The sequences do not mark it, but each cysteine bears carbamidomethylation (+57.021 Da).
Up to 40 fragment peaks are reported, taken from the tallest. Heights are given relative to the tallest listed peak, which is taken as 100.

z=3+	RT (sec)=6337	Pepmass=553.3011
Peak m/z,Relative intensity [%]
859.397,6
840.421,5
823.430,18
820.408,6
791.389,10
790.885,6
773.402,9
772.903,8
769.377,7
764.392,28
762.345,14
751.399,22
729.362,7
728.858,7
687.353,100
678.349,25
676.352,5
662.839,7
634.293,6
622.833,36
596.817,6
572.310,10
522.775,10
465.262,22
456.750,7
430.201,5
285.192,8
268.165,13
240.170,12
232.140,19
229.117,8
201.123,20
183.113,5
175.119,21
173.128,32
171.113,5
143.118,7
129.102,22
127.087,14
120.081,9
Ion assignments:
175.119,y1
465.262,y7²⁺
522.775,y8²⁺
572.310,y9²⁺
622.833,y10²⁺
687.353,y11²⁺
751.399,y12²⁺
285.192,b2
456.750,y7-NH3²⁺
678.349,y11-H2O²⁺
268.165,b2-NH3
129.102,a1
173.128,TV-CO internal
183.113,TV-H2O internal
201.123,TV internal
229.117,VE internal
Matches:
#1 (carb)-IKETVDQVEELRR: 99%
Mods: carbamylation on the N-terminus; Calculated monoisotopic mass: 1656.8795 Da; Share of listed intensity explained: 62%; Bond coverage: 7 of 12; Protein match: Cytoplasmic dynein 1 heavy chain 1 (DYNC1H1, Q14204); Protein positions: 3208-3220; Species: Homo sapiens; Precursor neutral mass: 1656.881 Da; Residues whose order the peaks leave open: Q7-R12

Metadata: The sample is from Homo sapiens. The sample: strain: LoVo. Protein digestion was performed with trypsin. Fragment ions were generated by HCD.